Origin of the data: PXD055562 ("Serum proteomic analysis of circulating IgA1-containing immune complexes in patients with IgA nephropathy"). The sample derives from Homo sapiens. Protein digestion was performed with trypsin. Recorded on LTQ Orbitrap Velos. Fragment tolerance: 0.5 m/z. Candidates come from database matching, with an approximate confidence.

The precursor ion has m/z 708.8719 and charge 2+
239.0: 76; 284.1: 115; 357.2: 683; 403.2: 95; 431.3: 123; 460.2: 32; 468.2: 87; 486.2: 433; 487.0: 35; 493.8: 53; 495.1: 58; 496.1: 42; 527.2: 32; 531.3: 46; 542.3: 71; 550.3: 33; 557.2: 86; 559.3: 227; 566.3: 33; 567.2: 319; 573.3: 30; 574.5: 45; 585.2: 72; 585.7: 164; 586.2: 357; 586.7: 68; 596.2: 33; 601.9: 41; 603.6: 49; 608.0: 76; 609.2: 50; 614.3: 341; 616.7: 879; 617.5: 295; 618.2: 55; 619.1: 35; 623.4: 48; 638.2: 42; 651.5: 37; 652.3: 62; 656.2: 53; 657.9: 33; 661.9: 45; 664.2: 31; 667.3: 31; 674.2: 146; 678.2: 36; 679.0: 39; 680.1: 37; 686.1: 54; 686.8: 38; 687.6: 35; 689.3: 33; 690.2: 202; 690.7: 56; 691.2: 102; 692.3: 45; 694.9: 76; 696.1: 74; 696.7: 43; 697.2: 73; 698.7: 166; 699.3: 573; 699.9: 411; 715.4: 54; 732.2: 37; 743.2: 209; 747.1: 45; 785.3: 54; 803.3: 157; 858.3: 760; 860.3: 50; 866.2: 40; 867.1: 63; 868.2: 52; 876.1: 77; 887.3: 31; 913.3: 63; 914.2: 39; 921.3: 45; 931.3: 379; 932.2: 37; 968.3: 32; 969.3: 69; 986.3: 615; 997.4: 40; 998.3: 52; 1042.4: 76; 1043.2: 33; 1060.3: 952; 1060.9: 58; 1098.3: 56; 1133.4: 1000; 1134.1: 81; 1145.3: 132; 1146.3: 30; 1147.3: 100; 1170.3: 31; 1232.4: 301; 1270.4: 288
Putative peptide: LAVFQDEGAEPLK, very strong, 99%
Modified residues: none
Formula: C64H101N15O21
Calculated mass: 1415.7296 Da
Explained intensity: 65%
Cleavages seen: 10 of 12
Precursor neutral mass: 1415.729 Da
Order not shown by the fragments: L1-A2, P11-L12
Peak labels: b3 at 284.1; y3 at 357.2; a4 at 403.2; b4 at 431.3; y4-H2O at 468.2; y4 at 486.2; a5 at 531.3; y5 at 557.2; b5 at 559.3; y10++ at 567.2; y6-H2O at 596.2; y6 at 614.3; y11++ at 616.7; b6-H2O at 656.2; b6 at 674.2; precursor-H2O++ at 699.9; y7 at 743.2; b7-H2O at 785.3; b7 at 803.3; y8 at 858.3; b8 at 860.3; b9-H2O at 913.3; b9 at 931.3; b9 13C at 932.2; y9-H2O at 968.3; y9-NH3 at 969.3; y9 at 986.3; b10-H2O at 1042.4; b10 at 1060.3; y10 at 1133.4; y11 at 1232.4; b12 at 1270.4